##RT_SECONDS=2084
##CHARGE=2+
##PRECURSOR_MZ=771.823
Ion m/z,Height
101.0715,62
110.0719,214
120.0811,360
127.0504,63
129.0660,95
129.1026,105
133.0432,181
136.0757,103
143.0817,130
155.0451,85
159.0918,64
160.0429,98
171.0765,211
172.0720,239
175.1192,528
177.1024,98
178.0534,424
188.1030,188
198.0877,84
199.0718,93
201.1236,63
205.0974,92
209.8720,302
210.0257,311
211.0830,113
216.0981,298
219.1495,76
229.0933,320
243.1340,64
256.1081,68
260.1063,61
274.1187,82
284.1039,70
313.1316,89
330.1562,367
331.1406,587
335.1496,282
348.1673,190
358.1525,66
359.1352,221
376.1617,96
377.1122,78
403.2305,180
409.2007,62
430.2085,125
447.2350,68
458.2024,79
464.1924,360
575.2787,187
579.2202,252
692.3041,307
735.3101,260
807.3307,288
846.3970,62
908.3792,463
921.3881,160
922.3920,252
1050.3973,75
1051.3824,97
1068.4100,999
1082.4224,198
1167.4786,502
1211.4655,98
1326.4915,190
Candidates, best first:
* GNGFVC[Carbamidomethyl]TDIDEC[Carbamidomethyl]R: 0.99
Molecular formula: C61H95N19O24S2
Calculated monoisotopic mass: 1541.6239 Da
Explained intensity: 51%
Bond coverage: 11 of 12
Measured neutral mass: 1541.631 Da
Peak labels:
ion	m/z
y1	175.1192
y2	335.1496
y3	464.1924
y4	579.2202
y5	692.3041
y6	807.3307
y7	908.3792
y8	1068.4100
y9	1167.4786
b2	172.0720
b3	229.0933
b4	376.1617
y8-H2O	1050.3973
y8-NH3	1051.3824
b2-NH3	155.0451
b3-H2O	211.0830
b4-H2O	358.1525
b4-NH3	359.1352
b5-NH3	458.2024
a4	348.1673
internal GF-CO	177.1024
internal GF	205.0974
internal VC[Carbamidomethyl]	260.1063
internal C[Carbamidomethyl]TD	377.1122
Imm-F	120.0811
Imm-C(cam)	133.0432

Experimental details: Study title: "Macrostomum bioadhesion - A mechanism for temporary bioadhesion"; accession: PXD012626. Organism of origin: Macrostomum lignano. Enzymatic digestion was performed using trypsin. Precursors were fragmented using HCD; instrument: Q Exactive.